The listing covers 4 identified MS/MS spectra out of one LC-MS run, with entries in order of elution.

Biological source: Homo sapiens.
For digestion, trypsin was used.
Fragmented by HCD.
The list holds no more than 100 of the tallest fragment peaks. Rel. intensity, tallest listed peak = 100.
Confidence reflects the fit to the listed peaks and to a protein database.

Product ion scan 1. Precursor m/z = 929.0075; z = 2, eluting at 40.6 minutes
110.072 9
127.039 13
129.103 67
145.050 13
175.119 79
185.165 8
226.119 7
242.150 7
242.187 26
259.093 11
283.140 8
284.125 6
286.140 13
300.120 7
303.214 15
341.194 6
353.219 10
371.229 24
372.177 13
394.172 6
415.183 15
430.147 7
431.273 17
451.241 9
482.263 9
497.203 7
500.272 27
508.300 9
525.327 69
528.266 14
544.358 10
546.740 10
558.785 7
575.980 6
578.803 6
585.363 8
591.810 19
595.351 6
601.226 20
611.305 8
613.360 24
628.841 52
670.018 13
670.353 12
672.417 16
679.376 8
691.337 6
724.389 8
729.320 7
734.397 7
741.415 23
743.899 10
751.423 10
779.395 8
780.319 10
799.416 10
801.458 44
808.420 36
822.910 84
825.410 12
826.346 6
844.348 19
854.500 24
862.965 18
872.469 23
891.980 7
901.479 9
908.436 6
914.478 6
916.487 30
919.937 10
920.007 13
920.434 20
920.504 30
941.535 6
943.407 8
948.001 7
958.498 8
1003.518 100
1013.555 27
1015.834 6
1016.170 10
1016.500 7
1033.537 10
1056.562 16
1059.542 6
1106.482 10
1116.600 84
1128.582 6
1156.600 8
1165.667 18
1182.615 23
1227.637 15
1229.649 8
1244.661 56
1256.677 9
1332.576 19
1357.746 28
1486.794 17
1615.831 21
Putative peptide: LKEELQLSDEQLQKR - 99%
Protein match: von Willebrand factor A domain-containing protein 8 (VWA8, A3KMH1)
Measured neutral mass: 1856.000 Da
Peak assignments: [(175.119, "y1"), (242.150, "int. LQ"), (242.187, "b2"), (259.093, "int. EE"), (303.214, "y2"), (353.219, "b3-H2O"), (371.229, "b3"), (372.177, "int. EEL"), (431.273, "y3"), (482.263, "b4-H2O"), (500.272, "b4"), (544.358, "y4"), (585.363, "a5"), (595.351, "b5-H2O"), (613.360, "b5"), (672.417, "y5"), (679.376, "y11 2+"), (724.389, "b6-NH3"), (741.415, "b6"), (743.899, "y12 2+"), (799.416, "y13-H2O 2+"), (801.458, "y6"), (808.420, "y13 2+"), (854.500, "b7"), (872.469, "y14 2+"), (916.487, "y7"), (920.007, "p-H2O 2+"), (920.504, "p-NH3 2+"), (941.535, "b8"), (1003.518, "y8"), (1056.562, "b9"), (1116.600, "y9"), (1227.637, "y10-NH3"), (1244.661, "y10"), (1357.746, "y11"), (1486.794, "y12"), (1615.831, "y13")]

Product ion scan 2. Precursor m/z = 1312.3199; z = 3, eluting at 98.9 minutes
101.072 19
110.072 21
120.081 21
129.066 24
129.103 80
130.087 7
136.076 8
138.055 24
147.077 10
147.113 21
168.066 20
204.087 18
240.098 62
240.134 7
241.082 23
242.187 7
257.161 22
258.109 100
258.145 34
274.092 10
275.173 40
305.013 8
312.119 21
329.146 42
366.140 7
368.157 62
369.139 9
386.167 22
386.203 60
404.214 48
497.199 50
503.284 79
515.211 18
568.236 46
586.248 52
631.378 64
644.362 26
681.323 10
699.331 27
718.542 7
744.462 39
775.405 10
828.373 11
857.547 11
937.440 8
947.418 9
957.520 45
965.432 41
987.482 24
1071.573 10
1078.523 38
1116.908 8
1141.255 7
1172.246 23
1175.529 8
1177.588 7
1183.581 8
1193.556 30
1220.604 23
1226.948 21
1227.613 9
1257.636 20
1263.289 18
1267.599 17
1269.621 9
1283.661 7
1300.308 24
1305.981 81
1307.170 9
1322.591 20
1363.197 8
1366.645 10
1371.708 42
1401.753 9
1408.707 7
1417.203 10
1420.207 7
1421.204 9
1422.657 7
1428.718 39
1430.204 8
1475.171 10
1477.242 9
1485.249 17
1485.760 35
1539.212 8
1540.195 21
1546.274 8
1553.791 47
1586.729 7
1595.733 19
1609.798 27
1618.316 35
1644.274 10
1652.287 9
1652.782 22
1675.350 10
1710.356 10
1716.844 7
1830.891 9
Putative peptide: EQQEAIEHIDEVQNEIDRLNEQASEEILKVEQK via the M+1 peak - 90%
Protein match: Protein SET (SET, Q01105)
Measured neutral mass: 3933.938 Da (M+1 peak)
Peak assignments: [(101.072, "imm(Q)"), (110.072, "imm(H)"), (129.103, "y1-H2O"), (130.087, "y1-NH3"), (147.113, "y1"), (240.098, "b2-H2O"), (241.082, "b2-NH3"), (242.187, "int. LK"), (257.161, "y2-H2O"), (258.109, "b2"), (258.145, "y2-NH3"), (275.173, "y2"), (329.146, "int. QEA"), (368.157, "b3-H2O"), (369.139, "b3-NH3"), (386.167, "b3"), (386.203, "y3-H2O"), (404.214, "y3"), (497.199, "b4-H2O"), (503.284, "y4"), (515.211, "b4"), (568.236, "b5-H2O"), (586.248, "b5"), (631.378, "y5"), (681.323, "b6-H2O"), (699.331, "b6"), (744.462, "y6"), (828.373, "b7"), (857.547, "y7"), (937.440, "a8"), (947.418, "b8-H2O"), (957.520, "y16 2+"), (965.432, "b8"), (1071.573, "y18 2+"), (1078.523, "b9"), (1175.529, "b10-H2O"), (1193.556, "b10"), (1305.981, "p-H2O 3+"), (1322.591, "b11"), (1366.645, "b23 2+"), (1401.753, "y12"), (1420.207, "y24-NH3 2+"), (1428.718, "y24 2+"), (1485.249, "y25 2+"), (1485.760, "y25 2+ isotope"), (1539.212, "b26 2+"), (1553.791, "y26 2+"), (1586.729, "b27-H2O 2+"), (1595.733, "b27 2+"), (1609.798, "y27-NH3 2+"), (1618.316, "y27 2+"), (1652.287, "b28 2+"), (1652.782, "b28 2+ isotope"), (1710.356, "y29 2+")]

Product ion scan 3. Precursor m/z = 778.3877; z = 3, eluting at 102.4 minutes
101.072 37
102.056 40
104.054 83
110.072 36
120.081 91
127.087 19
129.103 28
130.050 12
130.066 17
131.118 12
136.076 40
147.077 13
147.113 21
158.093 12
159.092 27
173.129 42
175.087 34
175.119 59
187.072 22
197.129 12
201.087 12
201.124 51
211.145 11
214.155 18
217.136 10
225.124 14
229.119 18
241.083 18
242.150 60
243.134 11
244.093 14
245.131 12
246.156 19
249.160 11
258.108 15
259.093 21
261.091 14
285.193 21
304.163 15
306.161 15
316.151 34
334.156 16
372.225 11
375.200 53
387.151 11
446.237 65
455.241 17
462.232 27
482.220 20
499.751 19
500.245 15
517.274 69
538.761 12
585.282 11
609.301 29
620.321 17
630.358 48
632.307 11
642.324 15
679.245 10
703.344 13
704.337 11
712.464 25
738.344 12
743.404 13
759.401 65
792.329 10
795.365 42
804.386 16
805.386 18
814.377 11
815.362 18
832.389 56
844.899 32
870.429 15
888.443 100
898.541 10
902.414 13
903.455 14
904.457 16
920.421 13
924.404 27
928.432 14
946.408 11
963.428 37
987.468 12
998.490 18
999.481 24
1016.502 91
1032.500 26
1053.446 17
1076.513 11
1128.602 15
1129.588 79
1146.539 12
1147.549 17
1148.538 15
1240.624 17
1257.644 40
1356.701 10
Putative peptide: (carb)-LKSMEAEMIQLQEELAAAER - 99%
Protein match: Myosin-9 (MYH9, P35579)
Measured neutral mass: 2332.141 Da
Peak assignments: [(101.072, "imm(Q)"), (102.056, "imm(E)"), (104.054, "imm(M)"), (129.103, "a1"), (158.093, "y1-NH3"), (175.119, "y1"), (201.087, "int. EA"), (214.155, "int. IQ-CO"), (217.136, "int. MI-CO"), (241.083, "int. EE-H2O"), (242.150, "int. IQ"), (243.134, "b4-H2O 2+"), (245.131, "int. MI"), (258.108, "int. QE"), (259.093, "int. EE"), (261.091, "int. ME"), (285.193, "b2"), (304.163, "y2"), (372.225, "b3"), (375.200, "y3"), (387.151, "int. QEE"), (446.237, "y4"), (482.220, "b8 2+"), (499.751, "y9-H2O 2+"), (500.245, "y5-NH3"), (517.274, "y5"), (538.761, "b9 2+"), (620.321, "y11-H2O 2+"), (630.358, "y6"), (632.307, "b5"), (703.344, "b6"), (759.401, "y7"), (814.377, "b7-H2O"), (815.362, "b7-NH3"), (832.389, "b7"), (870.429, "y8-H2O"), (888.443, "y8"), (946.408, "b8-NH3"), (963.428, "b8"), (998.490, "y9-H2O"), (999.481, "y9-NH3"), (1016.502, "y9"), (1076.513, "b9"), (1129.588, "y10"), (1240.624, "y11-NH3"), (1257.644, "y11")]

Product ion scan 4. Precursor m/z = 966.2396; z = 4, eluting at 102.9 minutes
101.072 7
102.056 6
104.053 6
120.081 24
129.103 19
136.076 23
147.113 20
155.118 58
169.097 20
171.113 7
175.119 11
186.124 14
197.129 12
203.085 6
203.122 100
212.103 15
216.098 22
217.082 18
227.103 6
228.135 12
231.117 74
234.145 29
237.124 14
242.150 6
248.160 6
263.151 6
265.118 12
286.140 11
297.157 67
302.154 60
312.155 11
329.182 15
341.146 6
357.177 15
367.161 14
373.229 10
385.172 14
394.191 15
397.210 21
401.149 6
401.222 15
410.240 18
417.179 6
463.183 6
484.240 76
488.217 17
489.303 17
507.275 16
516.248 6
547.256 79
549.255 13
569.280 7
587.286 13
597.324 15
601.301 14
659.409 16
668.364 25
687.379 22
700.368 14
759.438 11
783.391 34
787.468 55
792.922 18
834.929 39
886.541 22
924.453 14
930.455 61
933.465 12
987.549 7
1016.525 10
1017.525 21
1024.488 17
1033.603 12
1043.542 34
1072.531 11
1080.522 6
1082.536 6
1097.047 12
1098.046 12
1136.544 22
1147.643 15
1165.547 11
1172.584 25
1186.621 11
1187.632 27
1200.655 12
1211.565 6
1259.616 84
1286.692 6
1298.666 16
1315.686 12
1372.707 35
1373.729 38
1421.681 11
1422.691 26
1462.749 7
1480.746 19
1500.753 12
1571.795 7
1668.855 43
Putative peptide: VMAVDALASSHPLSTPASEINTPAQISELFDAISYSK via the M+1 peak - 90%
Protein match: Aminopeptidase N (ANPEP, P15144)
Measured neutral mass: 3860.929 Da (M+1 peak)
Peak assignments: [(101.072, "imm(Q)"), (102.056, "imm(E)"), (104.053, "imm(M)"), (120.081, "imm(F)"), (129.103, "y1-H2O"), (136.076, "imm(Y)"), (147.113, "y1"), (169.097, "int. PA"), (171.113, "int. AV"), (203.085, "int. MA"), (203.122, "a2"), (216.098, "int. NT"), (217.082, "int. SE"), (228.135, "int. IN"), (231.117, "b2"), (234.145, "y2"), (242.150, "int. QI"), (286.140, "int. AVD"), (297.157, "int. PAQ"), (302.154, "b3"), (329.182, "int. INT"), (357.177, "int. EIN"), (373.229, "a4"), (385.172, "int. PASE"), (397.210, "y3"), (401.222, "b4"), (410.240, "int. PAQI"), (417.179, "int. MAVD"), (484.240, "y4"), (516.248, "b5"), (569.280, "b6-H2O"), (587.286, "b6"), (597.324, "y5"), (668.364, "y6"), (700.368, "b7"), (783.391, "y7"), (834.929, "y15 2+"), (930.455, "y8"), (933.465, "y17-H2O 2+"), (1043.542, "y9"), (1082.536, "b11"), (1097.047, "b22 2+"), (1098.046, "y20-H2O 2+"), (1172.584, "y10"), (1259.616, "y11"), (1372.707, "y12"), (1462.749, "b15-H2O"), (1480.746, "b15"), (1500.753, "y13"), (1571.795, "y14"), (1668.855, "y15")]